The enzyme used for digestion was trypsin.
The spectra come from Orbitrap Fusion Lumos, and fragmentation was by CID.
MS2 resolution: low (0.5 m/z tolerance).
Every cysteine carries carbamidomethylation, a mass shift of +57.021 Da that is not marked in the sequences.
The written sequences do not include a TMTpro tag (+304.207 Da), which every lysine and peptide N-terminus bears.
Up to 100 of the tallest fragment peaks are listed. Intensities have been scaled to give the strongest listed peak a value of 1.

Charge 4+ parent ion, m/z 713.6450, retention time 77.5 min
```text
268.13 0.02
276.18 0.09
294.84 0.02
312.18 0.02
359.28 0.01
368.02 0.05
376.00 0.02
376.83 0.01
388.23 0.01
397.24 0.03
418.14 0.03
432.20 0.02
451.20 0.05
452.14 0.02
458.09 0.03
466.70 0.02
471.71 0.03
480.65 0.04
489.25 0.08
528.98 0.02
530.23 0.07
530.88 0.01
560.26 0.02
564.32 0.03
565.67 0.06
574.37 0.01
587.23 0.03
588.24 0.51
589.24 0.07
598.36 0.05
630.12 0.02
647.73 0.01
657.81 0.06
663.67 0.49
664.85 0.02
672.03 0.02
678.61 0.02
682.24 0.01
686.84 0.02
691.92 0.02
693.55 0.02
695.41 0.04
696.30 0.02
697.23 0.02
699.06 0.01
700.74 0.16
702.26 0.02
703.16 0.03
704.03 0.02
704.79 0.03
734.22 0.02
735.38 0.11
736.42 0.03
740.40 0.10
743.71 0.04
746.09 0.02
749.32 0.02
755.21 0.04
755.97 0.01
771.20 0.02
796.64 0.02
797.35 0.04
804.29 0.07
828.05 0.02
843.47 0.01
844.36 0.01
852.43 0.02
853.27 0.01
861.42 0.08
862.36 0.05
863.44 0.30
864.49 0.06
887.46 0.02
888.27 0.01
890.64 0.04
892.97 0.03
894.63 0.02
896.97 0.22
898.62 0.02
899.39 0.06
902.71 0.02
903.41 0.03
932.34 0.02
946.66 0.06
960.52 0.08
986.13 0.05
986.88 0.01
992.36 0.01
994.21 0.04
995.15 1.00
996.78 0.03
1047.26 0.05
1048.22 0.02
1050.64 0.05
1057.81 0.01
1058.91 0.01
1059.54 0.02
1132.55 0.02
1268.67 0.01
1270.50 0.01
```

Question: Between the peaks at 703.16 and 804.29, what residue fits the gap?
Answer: Between the peaks lies a gap of 101.13, matching threonine (T), for which the residue mass is 101.05.

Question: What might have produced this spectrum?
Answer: ALVFQPVAELKDQTDFEHR, probability 0.99

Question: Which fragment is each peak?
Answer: b2 (489.25); a3 (560.26); y4 (588.24); y4 iso1 (589.24); y14 3+ (663.67); y15-NH3 3+ or y15-H2O 3+ (700.74); y5 (703.16); y5 iso1 (704.03); b4 (735.38); b4 iso1 (736.42); y9 2+ (740.40); y6 (804.29); y11 2+ (861.42); b5 (863.44); b5 iso1 (864.49); y12 2+ (896.97); y7 (932.34); y13 2+ (946.66); b6 or b12 2+ (960.52); y14 2+ (995.15)

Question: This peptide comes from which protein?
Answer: ATP-dependent 6-phosphofructokinase, muscle type (PFKM, P08237), residues 717 to 735.

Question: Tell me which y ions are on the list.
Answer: y4, y5, y6, y7, y9, y11, y12, y13 and y14.